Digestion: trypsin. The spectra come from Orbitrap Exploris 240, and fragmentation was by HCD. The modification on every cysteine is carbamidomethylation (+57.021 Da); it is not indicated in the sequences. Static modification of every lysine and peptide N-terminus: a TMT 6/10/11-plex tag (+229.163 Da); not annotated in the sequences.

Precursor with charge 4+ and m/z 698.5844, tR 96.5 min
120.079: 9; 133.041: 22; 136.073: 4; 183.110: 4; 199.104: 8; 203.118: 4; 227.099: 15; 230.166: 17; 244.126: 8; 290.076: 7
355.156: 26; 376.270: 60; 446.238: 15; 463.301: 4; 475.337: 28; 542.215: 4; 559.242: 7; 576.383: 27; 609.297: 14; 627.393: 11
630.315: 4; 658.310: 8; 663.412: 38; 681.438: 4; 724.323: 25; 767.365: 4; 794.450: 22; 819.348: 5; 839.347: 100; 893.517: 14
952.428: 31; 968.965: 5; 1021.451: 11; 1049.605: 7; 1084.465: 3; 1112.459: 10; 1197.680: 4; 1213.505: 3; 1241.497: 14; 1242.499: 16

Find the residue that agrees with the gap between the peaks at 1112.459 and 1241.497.
Taking the difference yields 129.038, in agreement with glutamate (E), residue mass 129.043.

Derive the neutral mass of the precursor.
Take the m/z, subtract 1.00728, multiply what remains by 4, and you get 2790.308 Da.

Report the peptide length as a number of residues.
Number of residues: 20.

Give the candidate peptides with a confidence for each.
{"SEYDDLCEPEQFGVVMSTVK": "secure"}

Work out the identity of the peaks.
839.35 is b5; 376.27 is y1; 663.41 is y4; 952.43 is b6; 475.34 is y2; 576.38 is y3; 355.16 is internal PEQ; 724.32 is b4; 794.45 is y5; 133.04 is immonium C(cam); 230.17 is intact tag; 1242.50 is b8 13C; 227.10 is internal EP; 446.24 is b2; 609.30 is b3; 893.52 is y6; 1241.50 is b8; 1112.46 is b7; 120.08 is immonium F; 658.31 is internal PEQFGV; 199.10 is internal EP-28; 559.24 is internal PEQFG; 1049.61 is y8; 290.08 is internal CE; 136.07 is immonium Y; 1213.51 is a8; 1084.47 is a7